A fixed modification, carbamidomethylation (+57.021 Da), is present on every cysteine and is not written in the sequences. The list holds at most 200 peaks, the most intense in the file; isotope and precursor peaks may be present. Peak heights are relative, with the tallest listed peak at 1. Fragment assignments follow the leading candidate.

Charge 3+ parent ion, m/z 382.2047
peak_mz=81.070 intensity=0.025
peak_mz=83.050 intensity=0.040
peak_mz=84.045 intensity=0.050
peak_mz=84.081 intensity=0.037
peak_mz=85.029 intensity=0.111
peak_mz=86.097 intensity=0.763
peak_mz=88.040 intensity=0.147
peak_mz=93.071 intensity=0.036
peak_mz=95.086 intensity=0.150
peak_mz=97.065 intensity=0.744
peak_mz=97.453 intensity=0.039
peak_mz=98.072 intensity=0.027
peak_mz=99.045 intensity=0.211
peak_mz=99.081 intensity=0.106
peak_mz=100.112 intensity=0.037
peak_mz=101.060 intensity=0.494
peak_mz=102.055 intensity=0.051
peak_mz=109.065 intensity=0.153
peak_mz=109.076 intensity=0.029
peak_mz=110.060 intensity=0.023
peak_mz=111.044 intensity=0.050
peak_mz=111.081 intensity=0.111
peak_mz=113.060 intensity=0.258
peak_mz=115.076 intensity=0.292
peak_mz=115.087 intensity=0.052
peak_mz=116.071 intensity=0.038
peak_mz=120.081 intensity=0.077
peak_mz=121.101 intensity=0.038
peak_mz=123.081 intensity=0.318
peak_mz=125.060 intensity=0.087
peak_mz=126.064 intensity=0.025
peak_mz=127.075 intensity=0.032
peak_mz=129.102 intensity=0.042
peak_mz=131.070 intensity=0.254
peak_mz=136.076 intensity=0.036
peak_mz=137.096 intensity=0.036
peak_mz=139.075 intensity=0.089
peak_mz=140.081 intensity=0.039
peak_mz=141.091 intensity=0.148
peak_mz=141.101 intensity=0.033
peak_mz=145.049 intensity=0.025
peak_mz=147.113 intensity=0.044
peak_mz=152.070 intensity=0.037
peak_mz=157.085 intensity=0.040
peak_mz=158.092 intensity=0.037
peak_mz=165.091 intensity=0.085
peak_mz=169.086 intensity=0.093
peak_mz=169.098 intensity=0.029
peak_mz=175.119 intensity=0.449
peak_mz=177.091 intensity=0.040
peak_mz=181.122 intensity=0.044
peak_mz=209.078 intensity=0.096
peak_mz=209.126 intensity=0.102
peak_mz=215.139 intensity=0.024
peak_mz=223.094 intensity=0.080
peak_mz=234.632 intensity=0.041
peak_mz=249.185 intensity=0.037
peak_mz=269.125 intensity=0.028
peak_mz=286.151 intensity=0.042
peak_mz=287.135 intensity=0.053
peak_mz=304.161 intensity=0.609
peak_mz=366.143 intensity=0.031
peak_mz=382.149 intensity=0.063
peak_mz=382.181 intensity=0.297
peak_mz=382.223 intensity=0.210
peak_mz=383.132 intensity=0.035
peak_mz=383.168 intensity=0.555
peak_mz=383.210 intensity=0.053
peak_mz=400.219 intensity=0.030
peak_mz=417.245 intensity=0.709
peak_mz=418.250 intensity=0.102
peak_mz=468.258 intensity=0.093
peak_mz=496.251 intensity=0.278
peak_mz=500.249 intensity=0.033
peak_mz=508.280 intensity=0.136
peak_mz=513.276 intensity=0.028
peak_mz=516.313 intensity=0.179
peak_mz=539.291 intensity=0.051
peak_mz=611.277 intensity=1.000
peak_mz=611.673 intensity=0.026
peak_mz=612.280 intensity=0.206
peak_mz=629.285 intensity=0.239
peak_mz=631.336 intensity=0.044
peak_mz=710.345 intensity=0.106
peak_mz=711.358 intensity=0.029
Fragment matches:
E-18 immonium	84.05
L/I immonium	86.10
D immonium	88.04
a1	102.06
y1-17	158.09
y1	175.12
y3^2	209.13
y2-18	286.15
y2-17	287.14
y2	304.16
y3-17	400.22
y3	417.25
y3 isotope	418.25
b4-18	496.25
internal-DRLD	500.25
y8^2	508.28
y4	516.31
b5-18	611.28
b5-18 isotope	612.28
b5	629.29
y5	631.34
b6-18	710.35
Peptide candidates:
- EDRLDVLER [99%]
Modified residues: none; Formula: C47H81N15O18; Explained intensity: 45%; Bonds covered: 6 of 8; Source protein: asparagine--tRNA ligase (CHLRE_03g193800v5, A0A2K3DYJ4); Residues: 431-439; Protein's organism: Chlamydomonas reinhardtii; Residues the ladder does not order: D2-L4

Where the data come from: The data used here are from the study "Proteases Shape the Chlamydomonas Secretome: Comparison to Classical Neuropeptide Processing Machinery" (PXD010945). Material from Chlamydomonas reinhardtii was analysed. Protein digestion was performed with trypsin. Analysis was carried out on Orbitrap Fusion.